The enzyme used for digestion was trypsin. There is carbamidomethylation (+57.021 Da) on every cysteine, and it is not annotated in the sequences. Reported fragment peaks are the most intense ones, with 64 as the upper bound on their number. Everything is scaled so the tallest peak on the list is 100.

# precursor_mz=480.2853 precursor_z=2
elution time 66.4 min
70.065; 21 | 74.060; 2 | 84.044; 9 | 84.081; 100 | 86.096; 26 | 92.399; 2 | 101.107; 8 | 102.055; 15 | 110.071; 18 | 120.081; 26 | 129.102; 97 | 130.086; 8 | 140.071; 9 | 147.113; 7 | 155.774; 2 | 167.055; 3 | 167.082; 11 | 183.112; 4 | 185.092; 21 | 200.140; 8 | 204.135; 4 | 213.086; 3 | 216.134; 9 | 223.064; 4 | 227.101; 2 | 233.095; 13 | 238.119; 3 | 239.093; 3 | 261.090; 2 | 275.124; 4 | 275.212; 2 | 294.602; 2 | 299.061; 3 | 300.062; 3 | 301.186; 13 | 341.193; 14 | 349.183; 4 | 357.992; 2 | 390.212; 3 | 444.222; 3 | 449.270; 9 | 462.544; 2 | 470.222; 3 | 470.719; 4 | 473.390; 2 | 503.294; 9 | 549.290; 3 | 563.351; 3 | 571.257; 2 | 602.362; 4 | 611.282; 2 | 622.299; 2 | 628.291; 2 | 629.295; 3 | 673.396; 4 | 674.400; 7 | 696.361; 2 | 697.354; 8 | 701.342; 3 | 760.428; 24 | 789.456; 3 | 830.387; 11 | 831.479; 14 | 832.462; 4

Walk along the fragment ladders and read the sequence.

The precursor m/z of 480.2853 at charge 2+ translates to a neutral mass of 958.556 Da.

y ladder, starting at 19.018 for water plus a proton, read from the C-terminus:
y(n) 390.212: +371.194 = an unassigned stretch
y(n) 503.294: +113.082 = L/I
y(n) 602.362: +99.068 = V
y(n) 673.396: +71.034 = A
y(n) 760.428: +87.032 = S
y(n) 831.479: +71.051 = A
Interval from the last y ion to the full peptide (MH+): 128.08 = K

Sequence with mass gaps: KASAVL<371.194>. Leu and Ile weigh the same, so both are written L.

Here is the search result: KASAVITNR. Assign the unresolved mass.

371.194: TNR, 371.192 by calculation
The peptide's calculated mass is 958.556 Da.

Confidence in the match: 99%
Peaks accounted for: T immonium (74.06); K-NH3 immonium (84.08); L/I immonium (86.10); a1 (101.11); b2-NH3 (183.11); b2 (200.14); y3 (390.21); y4 (503.29); y5 (602.36); y6 (673.40); y7 (760.43); y8 (831.48)